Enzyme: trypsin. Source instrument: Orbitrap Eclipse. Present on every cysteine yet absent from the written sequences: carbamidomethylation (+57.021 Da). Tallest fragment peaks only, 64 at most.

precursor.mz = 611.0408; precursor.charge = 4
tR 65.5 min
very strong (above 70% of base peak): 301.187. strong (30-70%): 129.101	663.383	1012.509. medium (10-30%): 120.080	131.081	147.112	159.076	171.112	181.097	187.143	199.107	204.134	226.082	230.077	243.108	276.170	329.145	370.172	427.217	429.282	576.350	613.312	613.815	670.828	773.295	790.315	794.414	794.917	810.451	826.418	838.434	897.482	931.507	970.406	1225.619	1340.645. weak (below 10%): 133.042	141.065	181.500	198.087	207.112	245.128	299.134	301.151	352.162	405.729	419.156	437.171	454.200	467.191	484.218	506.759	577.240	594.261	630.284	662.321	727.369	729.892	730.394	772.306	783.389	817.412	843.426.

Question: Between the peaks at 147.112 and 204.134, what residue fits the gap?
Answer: The gap comes to 57.022. The residue that fits is glycine (G), residue mass 57.021.

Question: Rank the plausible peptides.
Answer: GTGTANQCPTIDGGVDSFSFKPGK
Posterior probability: 99%
Close rivals: none

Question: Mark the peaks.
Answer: 120.080 -> immonium F, 129.101 -> y1-H2O+, 131.081 -> a2+, 133.042 -> immonium C(cam), 141.065 -> b2-H2O+, 147.112 -> y1+, 159.076 -> b2+, 171.112 -> internal PT-CO, 181.097 -> internal PT-H2O, 198.087 -> b3-H2O+, 199.107 -> internal PT, 204.134 -> y2+, 230.077 -> internal DGG, 243.108 -> internal NQ, 276.170 -> internal FK, 299.134 -> b4-H2O+, 301.187 -> y3+, 329.145 -> internal DGGV, 370.172 -> b5-H2O+, 405.729 -> y7++, 427.217 -> internal PTID, 429.282 -> y4+, 484.218 -> b6-H2O+, 506.759 -> y9++, 576.350 -> y5+, 613.312 -> y12++, 613.815 -> y12++ iso1, 630.284 -> b7+, 663.383 -> y6+, 670.828 -> y13++, 727.369 -> y14++, 772.306 -> b8-H2O+, 773.295 -> b8-NH3+, 790.315 -> b8+, 810.451 -> y7+, 817.412 -> y16-H2O++, 826.418 -> y16++, 897.482 -> y8+, 970.406 -> b10-H2O+, 1012.509 -> y9+, 1225.619 -> y12+, 1340.645 -> y13+

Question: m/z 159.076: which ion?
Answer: Assignment for m/z 159.076: b2+, i.e. the first 2 residues (GT), charge 1+.

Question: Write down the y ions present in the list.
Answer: y1, y2, y3, y4, y5, y6, y7, y8, y9, y12, y13, y14 and y16.